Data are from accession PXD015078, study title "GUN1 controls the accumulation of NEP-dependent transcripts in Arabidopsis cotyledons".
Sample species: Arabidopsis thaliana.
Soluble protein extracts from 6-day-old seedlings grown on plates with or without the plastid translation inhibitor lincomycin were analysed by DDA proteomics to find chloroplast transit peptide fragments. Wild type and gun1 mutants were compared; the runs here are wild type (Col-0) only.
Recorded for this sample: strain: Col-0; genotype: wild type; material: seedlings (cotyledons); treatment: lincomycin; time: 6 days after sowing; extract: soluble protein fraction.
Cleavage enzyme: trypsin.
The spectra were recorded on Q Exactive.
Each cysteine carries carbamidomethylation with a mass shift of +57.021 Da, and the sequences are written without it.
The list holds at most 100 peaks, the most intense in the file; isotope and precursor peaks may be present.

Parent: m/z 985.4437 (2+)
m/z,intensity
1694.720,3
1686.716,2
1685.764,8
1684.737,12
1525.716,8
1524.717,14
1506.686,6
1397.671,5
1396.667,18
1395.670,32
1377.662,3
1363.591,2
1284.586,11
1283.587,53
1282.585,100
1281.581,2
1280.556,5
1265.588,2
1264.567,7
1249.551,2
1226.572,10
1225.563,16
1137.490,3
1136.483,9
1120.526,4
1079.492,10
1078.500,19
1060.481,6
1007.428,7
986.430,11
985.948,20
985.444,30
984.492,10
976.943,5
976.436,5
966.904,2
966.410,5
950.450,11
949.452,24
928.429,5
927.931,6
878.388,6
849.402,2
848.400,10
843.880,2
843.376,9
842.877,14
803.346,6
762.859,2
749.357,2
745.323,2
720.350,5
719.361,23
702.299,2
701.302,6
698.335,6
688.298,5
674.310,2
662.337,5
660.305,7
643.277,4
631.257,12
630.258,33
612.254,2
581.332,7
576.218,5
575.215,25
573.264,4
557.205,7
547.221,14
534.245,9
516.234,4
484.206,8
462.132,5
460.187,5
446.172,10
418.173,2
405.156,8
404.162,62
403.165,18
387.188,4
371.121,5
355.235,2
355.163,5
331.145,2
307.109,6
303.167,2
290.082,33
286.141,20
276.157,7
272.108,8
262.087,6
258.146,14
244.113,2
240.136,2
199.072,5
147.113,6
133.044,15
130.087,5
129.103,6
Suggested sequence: DGICEIGFETEGKEEEK
Reliability: 0.99
Matched intensity: 71% | Bonds covered: 14 of 16 | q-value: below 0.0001 | Order taken from the database: G2-I3
Peak labels: 1282.585: y11, 1283.587: y11 M+1, 290.082: CE internal, 1395.670: y12, 985.444: precursor 2+, 575.215: b5, 949.452: y8, 719.361: y6, 985.948: precursor 2+ M+1, 286.141: b3, 1078.500: y9, 1396.667: y12 M+1, 403.165: ICE internal, 1225.563: y10, 133.044: C(cam) immonium, 1524.717: y13, 258.146: a3, 842.877: y14 2+, 547.221: a5, 1684.737: y14, 1284.586: y11 M+2, 950.450: y8 M+1, 848.400: y7, 446.172: b4, 1226.572: y10 M+1, 843.376: y14 2+ M+1, 534.245: y4, 1525.716: y13 M+1, 557.205: b5-H2O, 276.157: y2, 1264.567: y11-H2O, 660.305: a6, 147.113: y1, 1060.481: y9-H2O, 927.931: y16 2+, 262.087: CE-CO internal, 129.103: y1-H2O, 1506.686: y13-H2O, 698.335: y12 2+, 928.429: y16 2+ M+1, 976.436: precursor-H2O 2+, 976.943: precursor-H2O 2+ M+1, 662.337: y5, 1397.671: y12 M+2, 688.298: b6, 130.087: y1-NH3, 460.187: GICE internal, 576.218: b5 M+1, 387.188: y3-H2O, 516.234: y4-H2O, 1377.662: y12-H2O, 1694.720: b15, 331.145: GIC internal, 745.323: b7, 849.402: y7 M+1, 843.880: y14 2+ M+2, 762.859: y13 2+